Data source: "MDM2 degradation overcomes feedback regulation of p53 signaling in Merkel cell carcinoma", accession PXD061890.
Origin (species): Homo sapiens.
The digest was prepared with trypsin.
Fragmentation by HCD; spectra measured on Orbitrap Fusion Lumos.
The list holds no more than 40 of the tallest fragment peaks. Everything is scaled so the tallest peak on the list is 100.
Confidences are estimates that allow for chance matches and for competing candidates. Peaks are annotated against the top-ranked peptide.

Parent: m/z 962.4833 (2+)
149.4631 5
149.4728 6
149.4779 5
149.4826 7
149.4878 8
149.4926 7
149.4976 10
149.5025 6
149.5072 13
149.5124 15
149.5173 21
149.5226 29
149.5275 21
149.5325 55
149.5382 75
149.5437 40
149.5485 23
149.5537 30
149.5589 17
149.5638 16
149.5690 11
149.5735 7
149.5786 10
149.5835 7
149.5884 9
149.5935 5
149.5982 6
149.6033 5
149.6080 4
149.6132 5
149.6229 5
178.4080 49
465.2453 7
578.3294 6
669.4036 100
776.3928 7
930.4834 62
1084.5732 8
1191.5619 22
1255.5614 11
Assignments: 669.4036 [y6]; 1084.5732 [y10]; 465.2453 [b1 +[TMTpro]-C[Carbamidomethyl]]; 578.3294 [b2 +L]; 1255.5614 [b8]; 776.3928 [b4-CH4SO]; 1191.5619 [b8-CH4SO]; 930.4834 [precursor-CH4SO^2]
Candidate: [TMTpro]-C[Carbamidomethyl]LM[Oxidation]DQATDPNILGR (confidence 0.90)
Modified residues: a TMTpro tag on the N-terminus, carbamidomethylation on C1 and oxidation on M3
Source protein: DNA-dependent protein kinase catalytic subunit (PRKDC, P78527)
Residues: 4106-4119
Observed mass: 1922.952 Da